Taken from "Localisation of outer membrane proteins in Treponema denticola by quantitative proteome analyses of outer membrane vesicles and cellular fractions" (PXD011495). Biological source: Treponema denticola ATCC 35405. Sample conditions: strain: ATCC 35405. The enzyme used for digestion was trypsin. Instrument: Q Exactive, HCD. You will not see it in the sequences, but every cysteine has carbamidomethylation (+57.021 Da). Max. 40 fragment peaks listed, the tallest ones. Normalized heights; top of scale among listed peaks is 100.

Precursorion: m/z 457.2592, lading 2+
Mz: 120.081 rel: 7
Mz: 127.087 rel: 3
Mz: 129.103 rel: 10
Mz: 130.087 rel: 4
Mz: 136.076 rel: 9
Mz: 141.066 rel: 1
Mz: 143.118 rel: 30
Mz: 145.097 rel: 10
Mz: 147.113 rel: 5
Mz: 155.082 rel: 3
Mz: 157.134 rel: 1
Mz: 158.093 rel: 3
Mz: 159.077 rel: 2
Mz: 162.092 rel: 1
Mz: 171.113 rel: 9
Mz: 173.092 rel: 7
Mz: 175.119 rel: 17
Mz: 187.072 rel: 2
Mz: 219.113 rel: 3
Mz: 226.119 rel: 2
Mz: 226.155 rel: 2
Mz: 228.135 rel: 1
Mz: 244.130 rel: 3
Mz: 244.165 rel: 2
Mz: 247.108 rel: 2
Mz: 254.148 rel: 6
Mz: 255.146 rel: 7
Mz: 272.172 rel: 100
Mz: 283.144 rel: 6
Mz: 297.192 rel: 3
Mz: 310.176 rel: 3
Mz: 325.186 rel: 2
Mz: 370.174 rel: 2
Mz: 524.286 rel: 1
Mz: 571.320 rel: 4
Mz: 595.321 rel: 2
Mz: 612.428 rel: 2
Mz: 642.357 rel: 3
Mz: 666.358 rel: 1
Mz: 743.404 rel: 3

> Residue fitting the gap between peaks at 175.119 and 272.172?
Between the peaks lies a gap of 97.053, matching proline (P), for which the residue mass is 97.053.

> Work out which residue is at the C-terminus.
Residue: arginine (R).

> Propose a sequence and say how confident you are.
GITAALDPR - 99%

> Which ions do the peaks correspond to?
175.119 -> y1; 272.172 -> y2; 571.320 -> y5; 743.404 -> y7; 171.113 -> b2; 158.093 -> y1-NH3; 255.146 -> y2-NH3; 370.174 -> y3-NH3; 254.148 -> b3-H2O; 325.186 -> b4-H2O; 143.118 -> a2; 244.165 -> a3; 145.097 -> internal TA-CO; 155.082 -> internal TA-H2O; 173.092 -> internal TA; 226.119 -> internal TAA-H2O; 244.130 -> internal TAA

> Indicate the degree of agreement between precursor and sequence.
The m/z calculates to 457.2587, so the error is +1.1 ppm.